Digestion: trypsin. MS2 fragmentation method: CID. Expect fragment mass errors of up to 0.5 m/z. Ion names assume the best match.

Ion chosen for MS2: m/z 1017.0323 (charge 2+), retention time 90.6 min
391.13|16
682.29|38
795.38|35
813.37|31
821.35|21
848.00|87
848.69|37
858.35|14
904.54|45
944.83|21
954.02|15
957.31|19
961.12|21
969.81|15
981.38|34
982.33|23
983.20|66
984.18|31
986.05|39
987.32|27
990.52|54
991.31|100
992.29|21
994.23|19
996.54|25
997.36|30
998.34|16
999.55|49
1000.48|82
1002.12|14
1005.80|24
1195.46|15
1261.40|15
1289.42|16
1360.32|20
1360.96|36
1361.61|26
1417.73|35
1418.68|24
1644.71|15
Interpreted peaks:
- 821.35: y7
- 1289.42: y11
- 1360.96: y12 +A
- 1417.73: y13 +G
- 858.35: b8
- 1195.46: b11-NH3
- 1418.68: y13 iso1
Sequence: [Carbamidomethyl]-TSEIQGANQLLELFDLGK, probability 30%; or ASETGSDEAIKSILEQAKR, probability 15%; or TSE[Carbamidomethyl]IQGANQLLELFDLGK, probability 5%; or none of these, probability 50%
Neutral mass: 2032.050 Da